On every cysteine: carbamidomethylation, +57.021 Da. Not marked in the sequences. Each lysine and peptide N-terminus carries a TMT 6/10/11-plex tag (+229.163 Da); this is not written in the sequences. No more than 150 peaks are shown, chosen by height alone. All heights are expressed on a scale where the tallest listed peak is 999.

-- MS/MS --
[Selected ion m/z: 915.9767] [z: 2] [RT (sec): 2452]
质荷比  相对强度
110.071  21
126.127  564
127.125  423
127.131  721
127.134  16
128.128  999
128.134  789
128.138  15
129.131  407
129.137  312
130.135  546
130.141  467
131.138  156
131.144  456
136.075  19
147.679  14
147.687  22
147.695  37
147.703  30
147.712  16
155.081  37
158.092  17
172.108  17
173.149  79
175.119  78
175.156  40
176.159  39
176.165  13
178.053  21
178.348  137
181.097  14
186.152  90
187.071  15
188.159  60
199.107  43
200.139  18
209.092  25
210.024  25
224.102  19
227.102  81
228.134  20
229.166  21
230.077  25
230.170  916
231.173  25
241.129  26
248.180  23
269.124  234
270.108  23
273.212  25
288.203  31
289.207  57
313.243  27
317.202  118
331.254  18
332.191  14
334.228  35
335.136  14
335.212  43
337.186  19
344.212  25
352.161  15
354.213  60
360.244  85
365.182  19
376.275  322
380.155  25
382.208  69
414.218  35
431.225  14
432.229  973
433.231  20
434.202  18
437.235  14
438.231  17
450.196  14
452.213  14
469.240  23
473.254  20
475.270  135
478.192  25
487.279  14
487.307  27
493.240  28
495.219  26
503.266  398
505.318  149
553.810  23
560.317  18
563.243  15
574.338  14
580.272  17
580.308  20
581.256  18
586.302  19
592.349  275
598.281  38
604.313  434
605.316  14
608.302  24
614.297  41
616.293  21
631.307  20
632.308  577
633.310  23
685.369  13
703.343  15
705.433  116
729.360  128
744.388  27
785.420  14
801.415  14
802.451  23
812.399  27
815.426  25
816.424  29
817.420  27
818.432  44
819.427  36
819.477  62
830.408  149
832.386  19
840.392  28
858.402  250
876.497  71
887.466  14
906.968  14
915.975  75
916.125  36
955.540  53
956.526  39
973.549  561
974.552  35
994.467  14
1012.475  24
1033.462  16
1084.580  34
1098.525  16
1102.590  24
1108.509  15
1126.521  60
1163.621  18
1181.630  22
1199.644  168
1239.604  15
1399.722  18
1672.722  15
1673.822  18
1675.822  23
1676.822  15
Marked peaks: 376.275 (y1) | 505.318 (y2) | 592.349 (y3) | 705.433 (y4) | 819.477 (y5) | 876.497 (y6) | 973.549 (y7) | 487.279 (y7++) | 1102.590 (y8) | 1199.644 (y9) | 1399.722 (y11) | 317.202 (b1) | 432.229 (b2) | 503.266 (b3) | 632.308 (b4) | 729.360 (b5) | 858.402 (b6) | 1012.475 (b8) | 1126.521 (b9) | 1239.604 (b10) | 487.307 (y2-H2O) | 574.338 (y3-H2O) | 802.451 (y5-NH3) | 955.540 (y7-H2O) | 956.526 (y7-NH3) | 1084.580 (y8-H2O) | 1181.630 (y9-H2O) | 414.218 (b2-H2O) | 614.297 (b4-H2O) | 840.392 (b6-H2O) | 994.467 (b8-H2O) | 1108.509 (b9-H2O) | 289.207 (a1) | 475.270 (a3) | 604.313 (a4) | 830.408 (a6) | 1098.525 (a9) | 906.968 (precursor-H2O++) | 915.975 (precursor++) | 155.081 (internal PG) | 187.071 (internal DA) | 199.107 (internal EP-CO) | 200.139 (internal NL-CO) | 209.092 (internal EP-H2O) | 227.102 (internal EP) | 228.134 (internal NL) | 269.124 (internal PGN) | 382.208 (internal PGNL) | 469.240 (internal PGNLS) | 495.219 (internal PEPGN) | 598.281 (internal PGNLSE) | 608.302 (internal PEPGNL) | 230.170 (tag ion) | 126.127 (tag reporter) | 127.125 (tag reporter) | 127.131 (tag reporter) | 127.134 (tag reporter) | 128.128 (tag reporter) | 128.134 (tag reporter) | 128.138 (tag reporter) | 129.131 (tag reporter) | 129.137 (tag reporter) | 130.135 (tag reporter) | 130.141 (tag reporter) | 131.138 (tag reporter) | 131.144 (tag reporter) | 231.173 (tag ion 13C) | 433.231 (b2 13C) | 605.316 (a4 13C) | 633.310 (b4 13C) | 974.552 (y7 13C)
Candidate: SDAEPEPGNLSEK
Confidence in the match: 0.99
Lower-ranked matches: none in contention
Elemental formula: C72[13C]8H129N17[15N]2O29
Calculated monoisotopic mass: 1829.9413 Da
Error: -1.3 ppm
Explained intensity: 86%
Backbone bonds with an ion: 12 of 12
Source protein: Signal-induced proliferation-associated protein 1 (SIPA1, Q96FS4)
Protein's organism: Homo sapiens
Measured neutral mass: 1829.939 Da
Order not fixed by the main ion series: none

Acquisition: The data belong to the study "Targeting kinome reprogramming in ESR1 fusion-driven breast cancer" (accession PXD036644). The study covers Homo sapiens and Mus musculus. The protein sample was treated with trypsin for digestion. These are HCD spectra acquired on LTQ Orbitrap.